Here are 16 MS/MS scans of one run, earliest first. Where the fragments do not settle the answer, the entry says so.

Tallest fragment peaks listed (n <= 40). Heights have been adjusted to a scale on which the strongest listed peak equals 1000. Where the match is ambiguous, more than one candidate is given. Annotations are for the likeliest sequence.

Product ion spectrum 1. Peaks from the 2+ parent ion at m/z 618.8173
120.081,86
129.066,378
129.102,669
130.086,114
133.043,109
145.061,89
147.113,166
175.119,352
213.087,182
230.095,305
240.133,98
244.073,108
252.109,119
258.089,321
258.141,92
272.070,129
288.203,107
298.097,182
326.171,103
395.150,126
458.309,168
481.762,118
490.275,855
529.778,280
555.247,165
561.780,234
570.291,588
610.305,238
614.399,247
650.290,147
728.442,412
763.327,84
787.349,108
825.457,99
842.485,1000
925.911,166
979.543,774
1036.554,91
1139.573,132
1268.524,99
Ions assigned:
- 175.119: y1
- 288.203: y2
- 458.309: y4
- 614.399: y6
- 728.442: y7
- 842.485: y8
- 979.543: y9
- 490.275: y9++
- 1139.573: y10
- 570.291: y10++
- 258.089: b2
- 395.150: b3
- 825.457: y8-NH3
- 481.762: y9-NH3++
- 561.780: y10-NH3++
- 230.095: a2
- 610.305: precursor-NH3++
- 252.109: internal HN
- 298.097: internal C[Carbamidomethyl]H
- 133.043: imm(C(cam))
Suggested sequence: PC[Carbamidomethyl]HNNGVAVLR
Confidence in the match: confident
Formula: C51H85N19O15S
Observed mass: 1235.620 Da

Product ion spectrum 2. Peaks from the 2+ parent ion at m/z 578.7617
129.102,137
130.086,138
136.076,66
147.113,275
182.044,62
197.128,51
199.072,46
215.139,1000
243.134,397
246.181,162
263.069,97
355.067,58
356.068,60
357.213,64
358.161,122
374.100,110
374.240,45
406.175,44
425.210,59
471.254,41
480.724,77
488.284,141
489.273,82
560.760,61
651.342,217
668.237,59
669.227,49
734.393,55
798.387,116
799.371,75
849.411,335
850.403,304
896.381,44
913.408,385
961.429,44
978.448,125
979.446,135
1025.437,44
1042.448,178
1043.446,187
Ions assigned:
- 147.113: y1
- 246.181: y2
- 374.240: y3
- 488.284: y4
- 651.342: y5
- 798.387: y6
- 913.408: y7
- 1042.448: y8
- 243.134: b2
- 358.161: b3
- 129.102: y1-H2O
- 130.086: y1-NH3
- 357.213: y3-NH3
- 471.254: y4-NH3
- 849.411: y7-CH4SO
- 896.381: y7-NH3
- 978.448: y8-CH4SO
- 215.139: a2
- 263.069: internal DM[Oxidation]
- 406.175: internal YNQ
- 136.076: imm(Y)
- 979.446: y8-CH4SO isotope
- 1043.446: y8 isotope
Suggested sequence: LEDM[Oxidation]YNQVK via the M+1 peak
Confidence in the match: likely
Observed mass: 1155.509 Da (M+1 peak)

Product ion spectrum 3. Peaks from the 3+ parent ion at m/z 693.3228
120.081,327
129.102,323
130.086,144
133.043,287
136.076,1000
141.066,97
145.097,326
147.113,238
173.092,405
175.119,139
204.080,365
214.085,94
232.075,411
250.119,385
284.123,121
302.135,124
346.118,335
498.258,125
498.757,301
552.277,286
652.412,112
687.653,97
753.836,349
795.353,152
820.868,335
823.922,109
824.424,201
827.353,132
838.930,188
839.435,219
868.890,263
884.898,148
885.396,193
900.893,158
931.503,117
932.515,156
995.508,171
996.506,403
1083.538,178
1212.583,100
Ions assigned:
- 147.113: y1
- 820.868: b13++
- 884.898: b14++
- 129.102: y1-H2O
- 130.086: y1-NH3
- 687.653: precursor-NH3+++
- 120.081: imm(F)
- 136.076: imm(Y)
- 885.396: b14++ isotope
Suggested sequence: RM[Oxidation]DGSVNFYRPWDQYK
Confidence in the match: unlikely
Other candidates: RMDGSVNFYRPW[Oxidation]DQYK (unlikely)
The peaks do not settle the modification site.
Observed mass: 2076.947 Da

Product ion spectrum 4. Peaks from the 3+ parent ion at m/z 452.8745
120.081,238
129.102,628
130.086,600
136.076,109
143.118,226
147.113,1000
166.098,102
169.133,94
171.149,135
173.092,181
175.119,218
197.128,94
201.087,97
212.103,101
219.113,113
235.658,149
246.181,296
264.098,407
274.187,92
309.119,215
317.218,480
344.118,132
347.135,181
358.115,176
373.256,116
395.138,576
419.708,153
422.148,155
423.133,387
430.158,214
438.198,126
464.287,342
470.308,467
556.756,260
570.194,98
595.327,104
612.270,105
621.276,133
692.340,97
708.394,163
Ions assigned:
- 175.119: y1
- 274.187: y2
- 373.256: y3
- 470.308: y4
- 235.658: y4++
- 201.087: b2
- 173.092: a2
- 120.081: imm(F)
Suggested sequence: AEAFEEATPVVR and a calcium ion in place of two protons (+37.947 Da), position not fixed by the fragments
Confidence in the match: possible
Observed mass: 1355.602 Da

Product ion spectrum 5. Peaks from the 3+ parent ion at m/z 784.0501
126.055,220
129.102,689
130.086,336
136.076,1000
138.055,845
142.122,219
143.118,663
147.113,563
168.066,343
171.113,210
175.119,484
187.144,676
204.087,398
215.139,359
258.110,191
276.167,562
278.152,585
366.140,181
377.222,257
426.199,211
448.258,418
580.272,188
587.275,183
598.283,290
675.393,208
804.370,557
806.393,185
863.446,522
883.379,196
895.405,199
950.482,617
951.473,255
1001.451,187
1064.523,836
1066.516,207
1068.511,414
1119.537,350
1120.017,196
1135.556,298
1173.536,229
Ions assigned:
- 147.113: y1
- 278.152: y2
- 377.222: y3
- 448.258: y4
- 675.393: y6
- 171.113: b2
- 598.283: b5
- 895.405: b17++
- 129.102: y1-H2O
- 130.086: y1-NH3
- 580.272: b5-H2O
- 143.118: a2
- 136.076: imm(Y)
Suggested sequence: GLYYTRITGCAANSGM[Oxidation]NIAVMK
Confidence in the match: probable
Formula: C100H164N28O31S3
Protein: C1q domain-containing protein (LOC127368403, A0A8C4E9R9)
Residues: 102-123
Observed mass: 2349.128 Da

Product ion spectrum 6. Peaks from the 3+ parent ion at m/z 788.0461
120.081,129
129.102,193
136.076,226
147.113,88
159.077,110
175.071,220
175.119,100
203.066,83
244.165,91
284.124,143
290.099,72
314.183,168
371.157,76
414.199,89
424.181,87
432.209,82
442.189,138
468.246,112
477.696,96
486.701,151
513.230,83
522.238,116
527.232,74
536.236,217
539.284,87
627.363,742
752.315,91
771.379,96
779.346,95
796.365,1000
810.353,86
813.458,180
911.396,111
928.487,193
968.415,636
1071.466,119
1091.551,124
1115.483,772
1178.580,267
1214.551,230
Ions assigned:
- 175.119: y1
- 627.363: y5
- 314.183: y5++
- 813.458: y7
- 928.487: y8
- 1091.551: y9
- 1178.580: y10
- 486.701: b8++
- 1071.466: b9
- 536.236: b9++
- 477.696: b8-H2O++
- 527.232: b9-H2O++
- 120.081: imm(F)
- 136.076: imm(Y)
Suggested sequence: EYHQGH[Oxidation]FGVISYDSVPQINR
Confidence in the match: unlikely
Other candidates: EYH[Oxidation]QGHFGVISYDSVPQINR (unlikely)
The peaks do not settle the modification site.
Observed mass: 2361.116 Da

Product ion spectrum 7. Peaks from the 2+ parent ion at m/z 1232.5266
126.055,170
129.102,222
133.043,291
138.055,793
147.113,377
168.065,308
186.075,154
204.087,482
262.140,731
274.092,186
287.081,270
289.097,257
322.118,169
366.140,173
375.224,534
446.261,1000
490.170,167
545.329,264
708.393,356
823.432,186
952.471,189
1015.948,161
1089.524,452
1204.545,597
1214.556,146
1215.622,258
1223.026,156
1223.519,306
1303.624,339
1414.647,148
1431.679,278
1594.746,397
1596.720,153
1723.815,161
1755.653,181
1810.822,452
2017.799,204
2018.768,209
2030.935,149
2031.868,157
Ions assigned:
- 147.113: y1
- 262.140: y2
- 375.224: y3
- 446.261: y4
- 545.329: y5
- 708.393: y6
- 823.432: y7
- 952.471: y8
- 1089.524: y9
- 1204.545: y10
- 1303.624: y11
- 1431.679: y12
- 1594.746: y13
- 1723.815: y14
- 1810.822: y15
- 2030.935: y17
- 1015.948: y17++
- 490.170: b5
- 1755.653: b15
- 2017.799: b17
- 129.102: y1-H2O
- 1414.647: y12-NH3
- 287.081: b3-H2O
- 1223.026: precursor-H2O++
- 1223.519: precursor-NH3++
- 289.097: internal C[Carbamidomethyl]Q
- 133.043: imm(C(cam))
Suggested sequence: GSC[Carbamidomethyl]QGYSEYQVDHEDYVALDK via the M+1 peak
Confidence in the match: confident
Formula: C105H151N27O40S
Protein: Fibrinogen C-terminal domain-containing protein (fga, A0A8C4DM08)
Residues: 176-196
Observed mass: 2463.039 Da (M+1 peak)

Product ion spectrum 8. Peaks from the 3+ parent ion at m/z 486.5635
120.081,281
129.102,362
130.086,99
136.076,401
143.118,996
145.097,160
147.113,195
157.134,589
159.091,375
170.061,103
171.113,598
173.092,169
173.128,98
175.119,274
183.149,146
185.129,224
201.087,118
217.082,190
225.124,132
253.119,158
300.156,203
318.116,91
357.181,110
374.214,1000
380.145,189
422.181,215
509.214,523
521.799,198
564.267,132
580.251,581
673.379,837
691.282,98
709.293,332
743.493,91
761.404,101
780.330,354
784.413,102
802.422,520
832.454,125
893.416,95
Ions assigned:
- 175.119: y1
- 422.181: y3
- 509.214: y4
- 580.251: y5
- 709.293: y6
- 780.330: y7
- 893.416: y8
- 185.129: b2
- 564.267: b5
- 691.282: y6-H2O
- 157.134: a2
- 380.145: internal SEY
- 136.076: imm(Y)
Suggested sequence: ALSEYLAEASSC[Carbamidomethyl]R via the M+1 peak
Confidence in the match: confident
Formula: C60H97N17O23S
Observed mass: 1456.669 Da (M+1 peak)

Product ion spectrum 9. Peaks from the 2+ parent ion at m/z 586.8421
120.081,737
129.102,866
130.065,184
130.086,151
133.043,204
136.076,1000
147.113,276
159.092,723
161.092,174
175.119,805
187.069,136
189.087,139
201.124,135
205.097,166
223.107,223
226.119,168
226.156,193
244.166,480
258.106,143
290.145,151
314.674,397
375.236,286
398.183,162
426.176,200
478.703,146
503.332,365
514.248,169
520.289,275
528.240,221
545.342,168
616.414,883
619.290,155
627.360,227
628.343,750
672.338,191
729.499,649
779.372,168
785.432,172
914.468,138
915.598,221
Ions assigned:
- 175.119: y1
- 503.332: y4
- 616.414: y5
- 729.499: y6
- 187.069: b2
- 258.106: b3
- 426.176: b4-H2O
- 159.092: imm(W)
Suggested sequence: EGAWILSLKR
Confidence in the match: confident
Formula: C54H89N15O14
Protein: Plasminogen (plg, A0A8C4EPU0)
Residues: 29-38
Observed mass: 1171.670 Da

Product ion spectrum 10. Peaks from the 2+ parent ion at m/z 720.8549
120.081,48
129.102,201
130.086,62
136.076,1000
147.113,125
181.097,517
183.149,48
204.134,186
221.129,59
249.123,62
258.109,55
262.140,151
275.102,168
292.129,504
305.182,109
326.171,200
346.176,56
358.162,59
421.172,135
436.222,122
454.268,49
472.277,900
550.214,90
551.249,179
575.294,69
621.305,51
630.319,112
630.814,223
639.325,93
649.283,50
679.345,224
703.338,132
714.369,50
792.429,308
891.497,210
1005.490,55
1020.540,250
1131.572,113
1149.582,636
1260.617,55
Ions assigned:
- 147.113: y1
- 204.134: y2
- 305.182: y3
- 436.222: y4
- 551.249: y5
- 679.345: y6
- 792.429: y7
- 891.497: y8
- 1020.540: y9
- 1149.582: y10
- 575.294: y10++
- 639.325: y11++
- 292.129: b2
- 421.172: b3
- 550.214: b4
- 649.283: b5
- 1005.490: b8
- 129.102: y1-H2O
- 130.086: y1-NH3
- 1131.572: y10-H2O
- 1260.617: y11-NH3
- 630.319: y11-H2O++
- 630.814: y11-NH3++
- 275.102: b2-NH3
- 258.109: internal QE
- 358.162: internal EEV
- 136.076: imm(Y)
Suggested sequence: YQEEVLKDMTGK
Confidence in the match: confident
Formula: C62H101N15O22S
Observed mass: 1439.695 Da

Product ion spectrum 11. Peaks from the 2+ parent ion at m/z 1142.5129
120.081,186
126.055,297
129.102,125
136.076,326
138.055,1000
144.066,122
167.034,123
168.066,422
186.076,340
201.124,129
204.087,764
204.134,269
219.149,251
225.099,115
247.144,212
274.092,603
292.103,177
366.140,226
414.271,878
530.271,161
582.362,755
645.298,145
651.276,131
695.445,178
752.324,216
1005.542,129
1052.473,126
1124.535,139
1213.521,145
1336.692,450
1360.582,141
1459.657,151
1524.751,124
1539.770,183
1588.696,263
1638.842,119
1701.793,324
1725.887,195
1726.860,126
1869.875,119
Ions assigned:
- 651.276: y6
- 752.324: y7
- 1052.473: y10
- 247.144: b2
- 129.102: y1-H2O
- 1213.521: b10-H2O
- 219.149: a2
- 120.081: imm(F)
- 136.076: imm(Y)
Suggested sequence: FVYDYEAETLNSVTGAM[Oxidation]DNK via the M+1 peak
Confidence in the match: possible
Observed mass: 2283.011 Da (M+1 peak)

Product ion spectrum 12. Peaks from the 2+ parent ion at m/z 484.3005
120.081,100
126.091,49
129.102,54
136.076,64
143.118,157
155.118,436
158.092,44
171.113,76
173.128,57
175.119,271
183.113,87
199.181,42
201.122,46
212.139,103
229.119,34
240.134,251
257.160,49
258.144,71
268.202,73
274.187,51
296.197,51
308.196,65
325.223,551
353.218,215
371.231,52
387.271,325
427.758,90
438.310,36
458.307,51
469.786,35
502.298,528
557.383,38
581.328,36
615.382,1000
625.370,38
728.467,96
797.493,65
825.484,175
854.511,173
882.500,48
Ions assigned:
- 175.119: y1
- 274.187: y2
- 387.271: y3
- 502.298: y4
- 615.382: y5
- 308.196: y5++
- 728.467: y6
- 797.493: y7
- 171.113: b2
- 240.134: b3
- 353.218: b4
- 581.328: b6
- 158.092: y1-NH3
- 257.160: y2-NH3
- 143.118: a2
- 212.139: a3
- 325.223: a4
- 155.118: internal LS[Dehydrated]-CO
- 183.113: internal LS[Dehydrated]
- 201.122: internal ID-CO
- 229.119: internal ID
- 296.197: internal LS[Dehydrated]I
Suggested sequence: GLS[Dehydrated]IIDLVR
Confidence in the match: probable
Formula: C44H78N12O12
Protein: Complement component 6, duplicate 2 (LOC127370008, A0A8C4NZE6)
Residues: 587-595
Observed mass: 966.586 Da

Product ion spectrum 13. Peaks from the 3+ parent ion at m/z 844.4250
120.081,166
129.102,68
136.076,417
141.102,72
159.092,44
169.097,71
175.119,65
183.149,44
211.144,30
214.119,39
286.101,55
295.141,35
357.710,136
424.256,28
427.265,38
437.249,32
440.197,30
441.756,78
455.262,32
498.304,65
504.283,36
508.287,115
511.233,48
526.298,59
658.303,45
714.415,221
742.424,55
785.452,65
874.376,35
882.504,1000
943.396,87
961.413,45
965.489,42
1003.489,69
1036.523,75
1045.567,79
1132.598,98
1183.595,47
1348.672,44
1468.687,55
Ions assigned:
- 175.119: y1
- 504.283: y4
- 714.415: y6
- 357.710: y6++
- 785.452: y7
- 882.504: y8
- 441.756: y8++
- 1045.567: y9
- 1132.598: y10
- 1003.489: y19++
- 214.119: b3
- 455.262: b6
- 526.298: b7
- 437.249: b6-H2O
- 508.287: b7-H2O
- 1468.687: b17-H2O
- 129.102: a2
- 427.265: a6
- 498.304: a7
- 141.102: internal AP-CO
- 169.097: internal AP
- 183.149: internal PI-CO
- 211.144: internal PI
- 120.081: imm(F)
- 136.076: imm(Y)
Suggested sequence: GVGLGAAPGPGM[Oxidation]AFAESYPAPIETVR
Confidence in the match: possible
Other candidates: GVGLGAAP[Oxidation]GPGMAFAESYPAPIETVR (unlikely); GVGLGAAPGP[Oxidation]GMAFAESYPAPIETVR (unlikely)
The peaks do not settle the modification site.
Protein: Alpha-2-macroglobulin (LOC127362165, A0A8P4G730)
Residues: 722-747
Observed mass: 2530.253 Da

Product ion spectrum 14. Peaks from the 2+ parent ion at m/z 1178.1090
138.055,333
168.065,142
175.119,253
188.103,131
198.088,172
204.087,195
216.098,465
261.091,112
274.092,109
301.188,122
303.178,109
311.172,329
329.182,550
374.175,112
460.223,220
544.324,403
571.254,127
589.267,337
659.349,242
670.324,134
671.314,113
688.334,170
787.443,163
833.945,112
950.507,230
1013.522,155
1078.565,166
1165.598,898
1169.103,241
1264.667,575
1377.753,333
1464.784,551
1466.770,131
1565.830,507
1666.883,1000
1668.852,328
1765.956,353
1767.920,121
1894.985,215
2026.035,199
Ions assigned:
- 175.119: y1
- 303.178: y2
- 544.324: y4
- 659.349: y5
- 787.443: y6
- 950.507: y7
- 1078.565: y8
- 1165.598: y9
- 1264.667: y10
- 1377.753: y11
- 1464.784: y12
- 1565.830: y13
- 1666.883: y14
- 833.945: y14++
- 1765.956: y15
- 1894.985: y16
- 2026.035: y17
- 1013.522: y17++
- 216.098: b2
- 329.182: b3
- 460.223: b4
- 589.267: b5
- 688.334: b6
- 198.088: b2-H2O
- 311.172: b3-H2O
- 571.254: b5-H2O
- 670.324: b6-H2O
- 671.314: b6-NH3
- 188.103: a2
- 301.188: a3
- 1169.103: precursor-NH3++
- 261.091: internal ME
- 374.175: internal IME
Suggested sequence: NTIMEVTTSLVSQYKDQLQR via the M+1 peak
Confidence in the match: confident
Formula: C100H168N28O35S
Protein: Complement C3 (LOC127354389, A0A8C4HN87)
Residues: 658-677
Observed mass: 2354.203 Da (M+1 peak)

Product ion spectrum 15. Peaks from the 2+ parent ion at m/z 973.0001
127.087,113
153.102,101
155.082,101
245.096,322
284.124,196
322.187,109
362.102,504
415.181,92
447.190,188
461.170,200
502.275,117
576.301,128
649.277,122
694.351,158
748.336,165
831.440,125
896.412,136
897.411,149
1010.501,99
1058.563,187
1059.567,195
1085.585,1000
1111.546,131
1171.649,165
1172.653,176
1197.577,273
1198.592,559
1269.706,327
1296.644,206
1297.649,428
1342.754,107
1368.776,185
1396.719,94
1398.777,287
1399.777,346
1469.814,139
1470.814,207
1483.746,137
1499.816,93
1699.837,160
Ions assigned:
- 502.275: y4
- 831.440: y7
- 1058.563: y9
- 1171.649: y10
- 1398.777: y13
- 1469.814: y14
- 362.102: b3
- 1059.567: y9 isotope
- 1172.653: y10 isotope
- 1399.777: y13 isotope
- 1470.814: y14 isotope
Suggested sequence: MDDLAGGLINLSELHAFK via the M+1 peak
Confidence in the match: probable
Formula: C86H138N22O27S
Protein: Globin domain-containing protein (LOC127357144, A0A8P4KH56)
Residues: 75-92
Observed mass: 1943.986 Da (M+1 peak)

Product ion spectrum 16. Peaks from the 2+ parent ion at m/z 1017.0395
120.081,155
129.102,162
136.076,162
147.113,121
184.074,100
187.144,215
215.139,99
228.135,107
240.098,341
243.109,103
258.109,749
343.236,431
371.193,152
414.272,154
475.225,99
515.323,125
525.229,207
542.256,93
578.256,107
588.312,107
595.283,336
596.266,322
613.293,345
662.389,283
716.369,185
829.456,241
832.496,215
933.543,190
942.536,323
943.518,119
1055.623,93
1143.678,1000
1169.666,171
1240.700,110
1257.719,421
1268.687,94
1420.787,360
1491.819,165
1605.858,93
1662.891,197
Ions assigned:
- 147.113: y1
- 343.236: y3
- 414.272: y4
- 515.323: y5
- 662.389: y6
- 832.496: y8
- 933.543: y9
- 1143.678: y11
- 1257.719: y12
- 1420.787: y13
- 1491.819: y14
- 1605.858: y15
- 1662.891: y16
- 258.109: b2
- 371.193: b3
- 542.256: b5
- 613.293: b6
- 129.102: y1-H2O
- 1240.700: y12-NH3
- 240.098: b2-H2O
- 525.229: b5-NH3
- 595.283: b6-H2O
- 596.266: b6-NH3
- 187.144: internal LT-CO
- 215.139: internal LT
- 228.135: internal NI
- 243.109: internal GNA
- 120.081: imm(F)
- 136.076: imm(Y)
Suggested sequence: [Acetyl]-TNIGNAYNPLTGIFTAPVK
Confidence in the match: unlikely
Observed mass: 2032.064 Da

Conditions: The sample material stems from Dicentrarchus labrax. The sample: material: blood serum. Digestion was done with trypsin. The data come from Orbitrap Exploris 480.